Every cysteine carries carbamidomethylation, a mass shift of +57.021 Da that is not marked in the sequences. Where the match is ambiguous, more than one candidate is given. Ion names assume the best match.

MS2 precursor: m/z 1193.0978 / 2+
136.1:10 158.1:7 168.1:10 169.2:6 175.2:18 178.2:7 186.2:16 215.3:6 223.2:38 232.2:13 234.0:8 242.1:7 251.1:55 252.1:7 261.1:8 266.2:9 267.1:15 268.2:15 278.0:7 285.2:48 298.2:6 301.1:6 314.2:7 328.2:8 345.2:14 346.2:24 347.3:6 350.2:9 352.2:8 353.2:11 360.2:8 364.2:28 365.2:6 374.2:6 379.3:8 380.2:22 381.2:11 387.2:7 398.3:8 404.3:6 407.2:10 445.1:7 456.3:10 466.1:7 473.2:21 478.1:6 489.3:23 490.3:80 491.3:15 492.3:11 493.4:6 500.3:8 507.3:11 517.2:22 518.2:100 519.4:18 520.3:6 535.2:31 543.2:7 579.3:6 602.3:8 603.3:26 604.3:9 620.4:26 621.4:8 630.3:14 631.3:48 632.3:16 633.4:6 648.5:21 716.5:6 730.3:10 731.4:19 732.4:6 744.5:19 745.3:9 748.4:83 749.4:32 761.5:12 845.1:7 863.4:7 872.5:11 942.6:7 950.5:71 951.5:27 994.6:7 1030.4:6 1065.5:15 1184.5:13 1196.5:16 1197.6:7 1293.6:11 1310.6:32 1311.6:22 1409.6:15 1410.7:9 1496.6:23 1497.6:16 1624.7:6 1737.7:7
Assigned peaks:
175.2  y1 +R
232.2  y2 +G
345.2  y3 +L
473.2  y4 +Q
620.4  y5 +F
748.4  y6 +Q
863.4  y7 +D
950.5  y8 +S
1065.5  y9 +D
1196.5  y10 +M
1310.6  y11 +N
1409.6  y12 +V
1496.6  y13 +S
1624.7  y14 +Q
994.6  y17^2+ +HLL
186.2  b2 +QG
285.2  b3 +V
398.3  b4 +L
535.2  b5 +H
648.5  b6 +L
761.5  b7 +L
328.2  y3-NH3
456.3  y4-NH3
602.3  y5-H2O
603.3  y5-NH3
730.3  y6-H2O
731.4  y6-NH3
1293.6  y11-NH3
168.1  b2-H2O
267.1  b3-H2O
380.2  b4-H2O
517.2  b5-H2O
518.2  b5-NH3
630.3  b6-H2O
631.3  b6-NH3
744.5  b7-NH3
872.5  b8-NH3
507.3  a5
519.4  b5-NH3 13C
604.3  y5-NH3 13C
621.4  y5 13C
632.3  b6-NH3 13C
732.4  y6-NH3 13C
745.3  b7-NH3 13C
749.4  y6 13C
951.5  y8 13C
1197.6  y10 13C
1311.6  y11 13C
1410.7  y12 13C
1497.6  y13 13C
Sequence: QGVLHLLQSVNMDSDQFQLGR (confidence 99%)
Molecular formula: C102H165N31O33S; Calculated mass: 2384.1907 Da; Precursor mass error: -4.0 ppm; Bonds covered: 19 of 20; Source protein: Unconventional myosin-Ie (MYO1E, Q12965); Protein's organism: Homo sapiens; Measured neutral mass: 2384.181 Da

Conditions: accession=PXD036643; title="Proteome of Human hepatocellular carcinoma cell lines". The sample analysed here came from Homo sapiens. Experimental condition: run type: fraction series; strain: HCCLM3; material: cultured cells; health: hepatocellular carcinoma; medium: DMEM with 10% fetal bovine serum; extract: whole-cell lysate tryptic peptides, high-pH reversed-phase fractionated; fraction: 1. The digesting enzyme was trypsin. Fragmentation was carried out by HCD, with Q Exactive HF as the instrument. Expect fragment mass errors of up to 0.5 m/z.